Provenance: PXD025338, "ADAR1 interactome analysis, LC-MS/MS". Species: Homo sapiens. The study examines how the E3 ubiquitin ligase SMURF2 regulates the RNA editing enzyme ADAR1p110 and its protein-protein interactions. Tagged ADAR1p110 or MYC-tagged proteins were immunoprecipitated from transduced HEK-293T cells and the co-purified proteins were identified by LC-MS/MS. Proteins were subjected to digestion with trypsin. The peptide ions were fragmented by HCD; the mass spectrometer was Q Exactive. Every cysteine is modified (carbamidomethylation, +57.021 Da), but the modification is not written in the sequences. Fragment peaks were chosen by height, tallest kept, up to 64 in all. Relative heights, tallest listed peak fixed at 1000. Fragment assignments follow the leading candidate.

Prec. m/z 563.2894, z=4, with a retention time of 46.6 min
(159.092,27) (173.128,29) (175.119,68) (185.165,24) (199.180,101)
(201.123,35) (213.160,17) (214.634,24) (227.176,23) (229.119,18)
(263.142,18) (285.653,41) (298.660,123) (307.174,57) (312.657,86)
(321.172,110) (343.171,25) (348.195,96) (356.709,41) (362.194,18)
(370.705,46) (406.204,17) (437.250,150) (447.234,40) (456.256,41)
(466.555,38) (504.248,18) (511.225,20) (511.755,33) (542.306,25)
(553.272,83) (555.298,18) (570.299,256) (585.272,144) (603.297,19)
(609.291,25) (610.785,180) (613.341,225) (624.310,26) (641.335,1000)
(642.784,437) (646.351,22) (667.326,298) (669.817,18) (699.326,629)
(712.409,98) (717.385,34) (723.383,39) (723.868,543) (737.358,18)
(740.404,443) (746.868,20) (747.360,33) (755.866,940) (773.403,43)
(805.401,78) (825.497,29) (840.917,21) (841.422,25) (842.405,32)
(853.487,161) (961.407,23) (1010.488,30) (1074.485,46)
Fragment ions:
175.119,y1
437.250,y3
737.358,y6
447.234,y7^2
511.755,y8^2
585.272,y9^2
642.784,y10^2
699.326,y11^2
466.555,y11^3
755.866,y12^2
504.248,y12^3
805.401,y13^2
840.917,y14^2
343.171,b3
456.256,b4
570.299,b5
285.653,b5^2
641.335,b6
321.172,b6^2
740.404,b7
370.705,b7^2
853.487,b8
610.785,y10-CH4SO^2
667.326,y11-CH4SO^2
723.868,y12-CH4SO^2
746.868,y12-H2O^2
747.360,y12-NH3^2
773.403,y13-CH4SO^2
553.272,b5-NH3
624.310,b6-NH3
312.657,b6-NH3^2
723.383,b7-NH3
362.194,b7-NH3^2
841.422,b15-NH3^2
542.306,a5
613.341,a6
712.409,a7
825.497,a8
185.165,internal-VL-CO
199.180,internal-LI-CO
201.123,internal-DI-CO
213.160,internal-VL
227.176,internal-LI
229.119,internal-DI
Candidate: ARDINAVLIDM[Oxidation]ERQGDVYR
Confidence: 0.99
Elemental formula: C94H156N30O32S; Monoisotopic mass: 2249.1223 Da; Error: +2.8 ppm; Intensity explained: 90%; Cleavages seen: 13 of 18; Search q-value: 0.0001; Neutral mass: 2249.128 Da; Order not shown by the fragments: A1-D3, Q14-D16, V17-Y18